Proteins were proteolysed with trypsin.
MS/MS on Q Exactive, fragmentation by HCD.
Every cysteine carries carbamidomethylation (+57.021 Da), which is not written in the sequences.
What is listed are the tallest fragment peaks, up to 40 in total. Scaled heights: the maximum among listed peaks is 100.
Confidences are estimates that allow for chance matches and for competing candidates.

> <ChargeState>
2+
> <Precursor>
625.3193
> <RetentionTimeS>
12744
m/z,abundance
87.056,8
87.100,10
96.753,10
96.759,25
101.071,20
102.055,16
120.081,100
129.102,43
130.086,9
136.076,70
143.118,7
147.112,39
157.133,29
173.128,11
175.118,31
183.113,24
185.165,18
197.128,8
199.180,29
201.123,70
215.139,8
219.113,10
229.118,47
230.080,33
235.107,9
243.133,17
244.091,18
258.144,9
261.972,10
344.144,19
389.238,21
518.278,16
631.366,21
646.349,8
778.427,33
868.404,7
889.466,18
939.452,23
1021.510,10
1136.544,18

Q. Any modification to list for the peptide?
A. No, nothing to report.

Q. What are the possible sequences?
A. LDDQFLELEK
Posterior probability: 0.99

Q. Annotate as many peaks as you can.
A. 101.071 [Imm-Q]; 102.055 [Imm-E]; 120.081 [Imm-F]; 129.102 [y1-H2O]; 130.086 [y1-NH3]; 147.112 [y1]; 201.123 [a2]; 215.139 [internal LE-CO]; 229.118 [b2]; 243.133 [internal LE]; 244.091 [internal DQ]; 258.144 [y2-H2O]; 344.144 [b3]; 389.238 [y3]; 518.278 [y4]; 631.366 [y5]; 778.427 [y6]; 889.466 [y7-NH3]; 1021.510 [y8]; 1136.544 [y9]

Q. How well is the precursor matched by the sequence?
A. Taking 625.3192 as the calculated m/z, the error equals +0.2 ppm.

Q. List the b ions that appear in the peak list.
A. b2 and b3.